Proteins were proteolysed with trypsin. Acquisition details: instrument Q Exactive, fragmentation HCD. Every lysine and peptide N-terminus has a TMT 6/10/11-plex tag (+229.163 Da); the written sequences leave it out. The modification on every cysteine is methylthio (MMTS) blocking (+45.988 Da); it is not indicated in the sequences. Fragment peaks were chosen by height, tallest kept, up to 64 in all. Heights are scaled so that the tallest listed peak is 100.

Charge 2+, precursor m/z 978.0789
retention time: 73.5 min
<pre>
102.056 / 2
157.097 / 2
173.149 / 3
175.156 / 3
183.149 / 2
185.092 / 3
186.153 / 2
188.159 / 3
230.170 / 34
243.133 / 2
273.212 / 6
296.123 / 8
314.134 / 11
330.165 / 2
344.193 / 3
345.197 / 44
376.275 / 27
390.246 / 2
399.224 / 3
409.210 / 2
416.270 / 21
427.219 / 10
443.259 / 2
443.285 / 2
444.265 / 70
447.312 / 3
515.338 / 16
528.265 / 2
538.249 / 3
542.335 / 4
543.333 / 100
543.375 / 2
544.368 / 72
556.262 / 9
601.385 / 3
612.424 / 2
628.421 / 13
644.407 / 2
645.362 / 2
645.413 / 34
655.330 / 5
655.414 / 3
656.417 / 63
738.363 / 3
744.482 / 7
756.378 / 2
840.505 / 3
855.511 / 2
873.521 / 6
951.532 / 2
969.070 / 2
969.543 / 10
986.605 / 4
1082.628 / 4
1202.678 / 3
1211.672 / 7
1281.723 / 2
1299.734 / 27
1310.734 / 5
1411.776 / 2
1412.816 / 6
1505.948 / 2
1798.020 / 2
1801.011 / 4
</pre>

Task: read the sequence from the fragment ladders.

The precursor's neutral mass is 1954.143 Da, given m/z 978.0789 and charge 2+.

y series from the C-terminal end, starting value H2O + H+ (19.018):
y1 376.275: +357.257 = K(+229.16)
y2 447.312: +71.037 = A
y3 544.368: +97.056 = P
y4 645.413: +101.045 = T
y5 744.482: +99.069 = V
y6 873.521: +129.039 = E
y7 986.605: +113.084 = L/I
y9 1202.678: +216.073 = tentatively D + T, or E + S, order unknown
y10 1299.734: +97.056 = P
y11 1412.816: +113.082 = L/I
From the last y ion up to MH+: 542.33 = an unresolved gap

b series read N-terminus first; origin at a proton (1.007):
b1 345.197: +344.190 = D with the terminal +229.16
b2 444.265: +99.068 = V
b3 543.333: +99.068 = V
b4 656.417: +113.084 = L/I
b6 840.505: +184.088 = tentatively P + S, order unknown
b7 969.543: +129.038 = E
b8 1082.628: +113.085 = L/I
b9 1211.672: +129.044 = E
b10 1310.734: +99.062 = V
b11 1411.776: +101.042 = T
Taking water and the last b ion from MH+ leaves 525.36 = an unresolved gap

Given the precursor mass, the b ion at 840.505 and the y ion at 1202.678 break bonds that are 87.03 apart: S

The matching peptide is DVVLPSEIEVTPAK; 1954.139 Da is its calculated mass. These steps cannot tell L from I.

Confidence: high, 99%
Assignments:
immonium E: 102.056
int. PS-CO: 157.097
int. PS: 185.092
tag ion: 230.170
int. EI: 243.133
int. PSE-H2O: 296.123
int. PSE: 314.134
int. SEI: 330.165
b1: 345.197
y1: 376.275
a2: 416.270
int. LPSE: 427.219
b2: 444.265
y2: 447.312
a3: 515.338
b3: 543.333
y3: 544.368
int. PSEIE: 556.262
a4: 628.421
y4: 645.413
int. PSEIEV: 655.330
b4: 656.417
y5: 744.482
b6: 840.505
y6-H2O: 855.511
y6: 873.521
b7-H2O: 951.532
precursor-H2O^2: 969.070
b7: 969.543
y7: 986.605
b8: 1082.628
y9: 1202.678
b9: 1211.672
y10-H2O: 1281.723
y10: 1299.734
b10: 1310.734
b11: 1411.776
y11: 1412.816